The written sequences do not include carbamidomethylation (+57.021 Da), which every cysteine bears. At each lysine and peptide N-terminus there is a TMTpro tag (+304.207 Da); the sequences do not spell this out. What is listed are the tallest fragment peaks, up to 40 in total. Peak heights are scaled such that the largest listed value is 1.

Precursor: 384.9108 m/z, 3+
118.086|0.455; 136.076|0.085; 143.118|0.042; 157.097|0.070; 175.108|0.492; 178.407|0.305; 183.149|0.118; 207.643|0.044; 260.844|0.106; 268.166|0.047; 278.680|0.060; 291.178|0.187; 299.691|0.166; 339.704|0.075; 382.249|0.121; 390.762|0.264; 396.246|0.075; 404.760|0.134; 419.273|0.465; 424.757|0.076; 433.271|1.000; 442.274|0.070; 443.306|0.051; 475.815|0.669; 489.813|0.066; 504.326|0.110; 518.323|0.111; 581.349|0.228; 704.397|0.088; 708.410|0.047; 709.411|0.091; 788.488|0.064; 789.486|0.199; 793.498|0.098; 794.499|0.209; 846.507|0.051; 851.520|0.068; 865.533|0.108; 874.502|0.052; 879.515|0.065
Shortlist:
1. HRPIGIGV - almost certain
Monoisotopic mass: 1151.7100 Da; Error: +0.5 ppm; Intensity explained: 49%; Observed mass: 1151.711 Da; Order taken from the database: P3-I4
Peak identities:
118.086|0.455 y_1; 136.076|0.085 unassigned; 143.118|0.042 unassigned; 157.097|0.070 y_2-H2O; 175.108|0.492 y_2; 178.407|0.305 unassigned; 183.149|0.118 unassigned; 207.643|0.044 unassigned; 260.844|0.106 unassigned; 268.166|0.047 int(PIG); 278.680|0.060 unassigned; 291.178|0.187 b_2-NH3(2+); 299.691|0.166 b_2(2+); 339.704|0.075 b_3-NH3(2+); 382.249|0.121 unassigned; 390.762|0.264 unassigned; 396.246|0.075 b_4-NH3(2+); 404.760|0.134 b_4(2+); 419.273|0.465 unassigned; 424.757|0.076 b_5-NH3(2+); 433.271|1.000 b_5(2+); 442.274|0.070 b_1; 443.306|0.051 unassigned; 475.815|0.669 unassigned; 489.813|0.066 b_6(2+); 504.326|0.110 unassigned; 518.323|0.111 b_7(2+); 581.349|0.228 b_2-NH3; 704.397|0.088 unassigned; 708.410|0.047 unassigned; 709.411|0.091 unassigned; 788.488|0.064 unassigned; 789.486|0.199 unassigned; 793.498|0.098 unassigned; 794.499|0.209 unassigned; 846.507|0.051 unassigned; 851.520|0.068 unassigned; 865.533|0.108 b_5; 874.502|0.052 unassigned; 879.515|0.065 unassigned

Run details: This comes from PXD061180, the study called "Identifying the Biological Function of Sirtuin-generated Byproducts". Sample origin: Homo sapiens. The sample: strain: HCT116; material: cell lysate; extract: soluble fraction after 48-58 °C heat gradient; multiplexed treatments: water control, O-acetyl-ADP-ribose, ADP-ribose, nicotinamide, NAD, AMP (1 mM each). The proteins were cleaved with trypsin. Instrument = Orbitrap Fusion Lumos; fragmentation = HCD.